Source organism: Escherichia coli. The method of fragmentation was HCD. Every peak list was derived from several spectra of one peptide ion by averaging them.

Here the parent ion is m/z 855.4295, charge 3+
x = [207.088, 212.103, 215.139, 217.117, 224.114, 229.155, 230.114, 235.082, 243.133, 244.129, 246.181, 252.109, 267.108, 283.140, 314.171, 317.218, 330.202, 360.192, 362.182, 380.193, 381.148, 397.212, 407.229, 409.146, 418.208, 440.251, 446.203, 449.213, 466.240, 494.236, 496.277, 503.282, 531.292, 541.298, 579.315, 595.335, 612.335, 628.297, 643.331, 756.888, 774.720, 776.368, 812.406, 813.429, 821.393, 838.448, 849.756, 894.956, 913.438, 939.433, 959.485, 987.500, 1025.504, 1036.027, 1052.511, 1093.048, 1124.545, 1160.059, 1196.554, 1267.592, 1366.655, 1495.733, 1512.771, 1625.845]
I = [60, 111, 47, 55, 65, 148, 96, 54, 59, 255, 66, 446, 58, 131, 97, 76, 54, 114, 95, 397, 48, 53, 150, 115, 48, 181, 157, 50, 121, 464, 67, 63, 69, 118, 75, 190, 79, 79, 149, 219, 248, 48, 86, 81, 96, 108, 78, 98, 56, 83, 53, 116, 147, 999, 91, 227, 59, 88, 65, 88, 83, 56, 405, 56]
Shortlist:
- LEHNPGQYIPEELRQAGEGEAVK - 0.99
Mods: none
Matched intensity: 66%
Bonds covered: 11 of 22
Residues the ladder does not order: L1-E2, G6-Q7, P10-E12, L13-E18, G19-E20, V22-K23
Annotation: [(212.103, "internal-NP"), (215.139, "a_2"), (224.114, "internal-HN-CO"), (229.155, "y_2-NH3"), (243.133, "b_2"), (246.181, "y_2"), (252.109, "internal-HN"), (267.108, "internal-EH"), (283.140, "internal-PGQ"), (317.218, "y_3"), (362.182, "b_3-H2O"), (380.193, "b_3"), (381.148, "internal-EHN"), (446.203, "internal-PGQY"), (466.240, "a_4"), (494.236, "b_4"), (503.282, "y_5"), (579.315, "y_11^2"), (756.888, "y_14^2"), (774.720, "y_21^3"), (776.368, "b_7"), (813.429, "y_15^2"), (849.756, "prec-NH3^3"), (894.956, "y_16^2"), (939.433, "b_8"), (987.500, "y_18^2"), (1036.027, "y_19^2"), (1052.511, "b_9"), (1093.048, "y_20^2"), (1124.545, "b_20^2"), (1160.059, "b_21^2"), (1495.733, "y_14-NH3"), (1512.771, "y_14"), (1625.845, "y_15")]